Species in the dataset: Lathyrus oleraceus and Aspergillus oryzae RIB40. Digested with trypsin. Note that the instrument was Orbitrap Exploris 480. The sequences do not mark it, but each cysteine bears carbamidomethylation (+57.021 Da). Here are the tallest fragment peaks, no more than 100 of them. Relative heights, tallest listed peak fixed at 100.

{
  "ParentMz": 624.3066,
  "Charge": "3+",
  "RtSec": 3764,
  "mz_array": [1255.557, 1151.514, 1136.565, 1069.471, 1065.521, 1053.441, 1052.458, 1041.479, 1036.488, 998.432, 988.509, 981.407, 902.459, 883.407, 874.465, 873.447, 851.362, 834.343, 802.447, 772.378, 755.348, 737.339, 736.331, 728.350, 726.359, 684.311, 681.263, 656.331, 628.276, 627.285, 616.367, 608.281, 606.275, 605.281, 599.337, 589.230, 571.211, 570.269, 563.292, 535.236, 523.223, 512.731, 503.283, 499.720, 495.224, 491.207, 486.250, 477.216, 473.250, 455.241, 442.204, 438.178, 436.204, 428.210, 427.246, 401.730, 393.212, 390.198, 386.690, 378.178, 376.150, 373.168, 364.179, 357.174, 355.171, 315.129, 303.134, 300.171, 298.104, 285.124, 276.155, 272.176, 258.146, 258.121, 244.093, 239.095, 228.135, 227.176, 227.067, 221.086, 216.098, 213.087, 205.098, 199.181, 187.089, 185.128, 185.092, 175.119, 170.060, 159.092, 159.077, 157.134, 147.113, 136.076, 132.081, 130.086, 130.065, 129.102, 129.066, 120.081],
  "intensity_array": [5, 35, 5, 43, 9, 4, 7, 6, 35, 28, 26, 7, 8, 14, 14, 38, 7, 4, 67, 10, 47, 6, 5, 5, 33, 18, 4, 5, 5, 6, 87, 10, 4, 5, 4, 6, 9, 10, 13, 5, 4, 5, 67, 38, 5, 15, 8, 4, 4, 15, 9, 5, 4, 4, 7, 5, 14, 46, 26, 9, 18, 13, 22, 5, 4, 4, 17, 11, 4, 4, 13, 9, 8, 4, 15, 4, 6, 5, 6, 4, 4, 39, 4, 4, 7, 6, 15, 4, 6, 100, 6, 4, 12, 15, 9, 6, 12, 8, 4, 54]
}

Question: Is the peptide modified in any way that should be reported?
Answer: Yes, deamidation on N5.

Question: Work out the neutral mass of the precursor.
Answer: 1869.898 Da, where the mass equals 3 times (m/z − 1.00728).

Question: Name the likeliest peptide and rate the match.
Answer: FGLHN(deam)GGAQDAWLLNEK [98%]

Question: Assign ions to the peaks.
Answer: imm(F) 120.081, int. GA 129.066, y1-H2O 129.102, y1-NH3 130.086, y1 147.113, imm(W) 159.092, b2-H2O 187.089, int. LL-CO 199.181, b2 205.098, int. QD-CO 216.098, int. LL 227.176, int. LN 228.135, int. QD 244.093, y2-H2O 258.146, y2 276.155, b3-H2O 300.171, int. AQD 315.129, y3-NH3 373.168, b8²⁺ 378.178, y3 390.198, y6-NH3²⁺ 393.212, y6²⁺ 401.730, a4 427.246, b9²⁺ 442.204, b4 455.241, y4-NH3 486.250, b10-NH3²⁺ 491.207, b10²⁺ 499.720, y4 503.283, b11²⁺ 535.236, b5 570.269, y5-NH3 599.337, y5 616.367, b6 627.285, b12²⁺ 628.276, b7 684.311, b8-H2O 737.339, b8 755.348, y6 802.447, b9 883.407, b10-NH3 981.407, y8 988.509, b10 998.432, a11 1041.479, b11 1069.471, b12 1255.557